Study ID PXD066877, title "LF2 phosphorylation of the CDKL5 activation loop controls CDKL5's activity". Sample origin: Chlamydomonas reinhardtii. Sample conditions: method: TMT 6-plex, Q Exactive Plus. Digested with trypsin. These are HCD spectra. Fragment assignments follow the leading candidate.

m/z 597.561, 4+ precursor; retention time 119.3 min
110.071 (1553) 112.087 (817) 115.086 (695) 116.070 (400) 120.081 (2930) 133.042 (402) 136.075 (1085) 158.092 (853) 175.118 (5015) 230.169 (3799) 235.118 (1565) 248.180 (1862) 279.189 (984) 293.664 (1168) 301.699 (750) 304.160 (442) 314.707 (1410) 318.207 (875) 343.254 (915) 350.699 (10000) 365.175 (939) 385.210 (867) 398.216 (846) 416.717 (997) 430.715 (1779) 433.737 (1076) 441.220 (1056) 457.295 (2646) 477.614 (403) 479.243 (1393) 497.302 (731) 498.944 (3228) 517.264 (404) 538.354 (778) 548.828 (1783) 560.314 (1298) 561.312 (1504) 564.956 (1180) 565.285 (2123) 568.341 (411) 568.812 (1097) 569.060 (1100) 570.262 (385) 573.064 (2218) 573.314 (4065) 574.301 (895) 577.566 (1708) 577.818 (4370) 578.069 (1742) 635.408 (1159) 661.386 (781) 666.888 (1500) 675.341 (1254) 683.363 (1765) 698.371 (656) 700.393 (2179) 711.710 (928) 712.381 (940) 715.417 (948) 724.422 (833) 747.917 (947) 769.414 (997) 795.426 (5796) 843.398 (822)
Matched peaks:
* 175.118 = y1 +R
* 561.312 = y4 +TWV
* 698.371 = y5 +H
* 795.426 = y6 +P
* 398.216 = y6++
* 700.393 = b5
* 350.699 = b5++
* 430.715 = b6++ +C[Carbamidomethyl]
* 479.243 = b7++ +P
* 158.092 = y1-NH3
* 666.888 = y9-H3PO4++
* 715.417 = y10-H3PO4++
* 497.302 = b3-NH3
* 568.341 = b4-NH3
* 683.363 = b5-NH3
* 843.398 = b6-NH3
* 747.917 = b10-H3PO4++
* 573.064 = precursor-H3PO4++++
* 235.118 = internal-PH
* 110.071 = immonium H
* 112.087 = immonium R-NH3
* 133.042 = immonium C(cam)
* 230.169 = cleaved tag
* 573.314 = precursor-H3PO4++++ M+1
Proposed peptide: [TMT6plex]-RGAADC[Carbamidomethyl]PPK[TMT6plex]T[Phospho]PHTWVR
Posterior probability: 0.90
Also possible: -
Mods: a TMT 6/10/11-plex tag on the N-terminus, carbamidomethylation on C6, a TMT 6/10/11-plex tag on K9 and phosphorylation on T10; Calculated mass: 2386.2135 Da; Explained intensity: 51%; Bonds covered: 7 of 15; Protein: Tektin (CHLREDRAFT_24358, A8J8F6); Position in protein: 227-242; Neutral mass: 2386.215 Da